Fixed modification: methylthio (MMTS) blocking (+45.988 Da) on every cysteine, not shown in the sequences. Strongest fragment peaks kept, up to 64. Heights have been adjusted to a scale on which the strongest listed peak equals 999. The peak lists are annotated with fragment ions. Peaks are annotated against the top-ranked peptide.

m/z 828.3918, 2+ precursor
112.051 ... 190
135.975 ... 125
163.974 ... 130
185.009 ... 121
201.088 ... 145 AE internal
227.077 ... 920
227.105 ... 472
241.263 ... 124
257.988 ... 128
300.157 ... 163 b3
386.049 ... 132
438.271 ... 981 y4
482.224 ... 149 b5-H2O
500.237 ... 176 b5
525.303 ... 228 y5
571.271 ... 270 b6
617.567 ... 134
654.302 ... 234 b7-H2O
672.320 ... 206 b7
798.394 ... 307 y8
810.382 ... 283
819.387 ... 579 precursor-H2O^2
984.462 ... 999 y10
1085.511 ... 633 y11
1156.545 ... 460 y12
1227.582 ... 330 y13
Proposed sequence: EVAEAATGEDASSPPPK
Confidence in the match: 99%
Modified residues: none | Calculated mass: 1654.7686 Da | Error: +0.3 ppm | Cleavages seen: 8 of 16 | Protein match: Synaptic vesicle membrane protein VAT-1 homolog (VAT1, Q99536) | Residues: 6-22 | Order not shown by the fragments: E1-A3, G8-E9, D10-S12, P14-K17

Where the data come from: Taxon: Homo sapiens. The proteins were cleaved with trypsin. Analysis was carried out on Q Exactive HF-X.